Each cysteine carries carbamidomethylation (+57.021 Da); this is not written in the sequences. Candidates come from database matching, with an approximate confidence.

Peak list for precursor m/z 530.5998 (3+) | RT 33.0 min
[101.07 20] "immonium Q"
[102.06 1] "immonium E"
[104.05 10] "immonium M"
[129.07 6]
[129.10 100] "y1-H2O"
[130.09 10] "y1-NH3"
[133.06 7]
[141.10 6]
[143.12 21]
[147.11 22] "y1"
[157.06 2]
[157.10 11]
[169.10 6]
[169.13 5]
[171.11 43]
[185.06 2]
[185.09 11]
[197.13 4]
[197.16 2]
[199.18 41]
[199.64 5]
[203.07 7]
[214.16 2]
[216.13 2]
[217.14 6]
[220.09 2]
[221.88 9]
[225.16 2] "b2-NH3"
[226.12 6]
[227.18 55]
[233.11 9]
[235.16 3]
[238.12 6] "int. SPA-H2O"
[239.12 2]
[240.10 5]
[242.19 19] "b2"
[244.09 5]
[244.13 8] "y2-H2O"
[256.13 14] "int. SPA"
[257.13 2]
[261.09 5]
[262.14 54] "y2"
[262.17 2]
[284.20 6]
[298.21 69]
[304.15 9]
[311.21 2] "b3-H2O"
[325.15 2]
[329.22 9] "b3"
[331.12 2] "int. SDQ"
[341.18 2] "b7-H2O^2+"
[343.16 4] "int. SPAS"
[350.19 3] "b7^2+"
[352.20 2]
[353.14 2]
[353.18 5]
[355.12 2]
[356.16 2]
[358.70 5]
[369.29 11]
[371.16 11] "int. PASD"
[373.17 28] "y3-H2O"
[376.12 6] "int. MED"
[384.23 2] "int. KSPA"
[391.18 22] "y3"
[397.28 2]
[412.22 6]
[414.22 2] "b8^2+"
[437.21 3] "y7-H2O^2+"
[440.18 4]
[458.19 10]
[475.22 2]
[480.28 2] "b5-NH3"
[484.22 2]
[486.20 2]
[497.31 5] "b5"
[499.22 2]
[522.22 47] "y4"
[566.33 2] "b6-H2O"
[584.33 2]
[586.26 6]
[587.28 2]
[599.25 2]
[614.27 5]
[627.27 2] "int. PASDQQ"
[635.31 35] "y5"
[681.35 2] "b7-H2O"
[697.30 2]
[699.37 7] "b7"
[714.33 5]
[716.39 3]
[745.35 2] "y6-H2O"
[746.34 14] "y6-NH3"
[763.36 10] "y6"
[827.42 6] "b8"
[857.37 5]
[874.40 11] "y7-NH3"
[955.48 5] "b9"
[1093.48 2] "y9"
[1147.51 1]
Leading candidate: LKSPASDQQLMEDK - 0.99
PTMs: none; Explained intensity: 52%; Backbone bonds with an ion: 10 of 13; Protein: All-trans-retinol dehydrogenase [NAD(+)] ADH4 (ADH4, P08319); Location: 119-132; Taxon: Homo sapiens; Precursor neutral mass: 1588.778 Da; Order not shown by the fragments: L1-K2, P4-A5, S6-D7

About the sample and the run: The sample under study is from Homo sapiens. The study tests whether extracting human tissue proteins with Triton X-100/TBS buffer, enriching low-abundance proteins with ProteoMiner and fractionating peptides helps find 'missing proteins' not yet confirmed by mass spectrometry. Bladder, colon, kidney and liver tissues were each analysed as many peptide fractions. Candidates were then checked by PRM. Experimental condition: material: liver tissue; method: LC-MS/MS, Q Exactive HF. Fragmentation was carried out by HCD.